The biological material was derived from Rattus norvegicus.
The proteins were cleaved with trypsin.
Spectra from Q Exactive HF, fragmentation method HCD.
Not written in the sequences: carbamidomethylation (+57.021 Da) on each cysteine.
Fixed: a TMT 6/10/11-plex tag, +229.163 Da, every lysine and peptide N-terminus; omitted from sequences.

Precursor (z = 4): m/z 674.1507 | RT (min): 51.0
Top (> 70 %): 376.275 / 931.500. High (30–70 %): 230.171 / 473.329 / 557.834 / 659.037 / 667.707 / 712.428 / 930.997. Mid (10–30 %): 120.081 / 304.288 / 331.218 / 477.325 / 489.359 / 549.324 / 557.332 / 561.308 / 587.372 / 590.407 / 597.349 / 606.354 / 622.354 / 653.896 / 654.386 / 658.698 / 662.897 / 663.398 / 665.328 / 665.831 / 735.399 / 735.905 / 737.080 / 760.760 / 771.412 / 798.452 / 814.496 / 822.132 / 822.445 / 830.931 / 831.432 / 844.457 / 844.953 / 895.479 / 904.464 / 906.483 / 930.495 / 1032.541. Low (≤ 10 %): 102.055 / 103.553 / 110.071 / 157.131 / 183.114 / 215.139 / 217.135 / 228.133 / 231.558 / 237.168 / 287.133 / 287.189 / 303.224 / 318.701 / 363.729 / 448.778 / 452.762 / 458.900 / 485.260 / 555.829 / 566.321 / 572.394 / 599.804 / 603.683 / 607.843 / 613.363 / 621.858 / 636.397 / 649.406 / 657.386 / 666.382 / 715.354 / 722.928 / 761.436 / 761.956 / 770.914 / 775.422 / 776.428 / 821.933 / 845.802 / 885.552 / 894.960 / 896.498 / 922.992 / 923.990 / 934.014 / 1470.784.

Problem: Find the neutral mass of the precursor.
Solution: Evaluating 4 × (m/z − 1.00728) gives 2692.574 Da.

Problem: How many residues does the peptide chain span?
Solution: It has 22 residues.

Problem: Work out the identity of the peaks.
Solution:
H immonium 110.071
F immonium 120.081
int. GGL 228.133
cleaved tag 230.171
y2++ 237.168
int. TNA 287.133
b4++ 363.729
y1 376.275
b6++ 448.778
y2 473.329
b8++ 555.829
y3 587.372
b9-H2O++ 597.349
b9++ 606.354
b3 613.363
b10-H2O++ 653.896
b10++ 662.897
b10++ 13C 663.398
b11++ 712.428
b12++ 761.956
y6 814.496

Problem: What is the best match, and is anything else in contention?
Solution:
1) VFHLLGVDTLVVTNAAGGLNPK 99%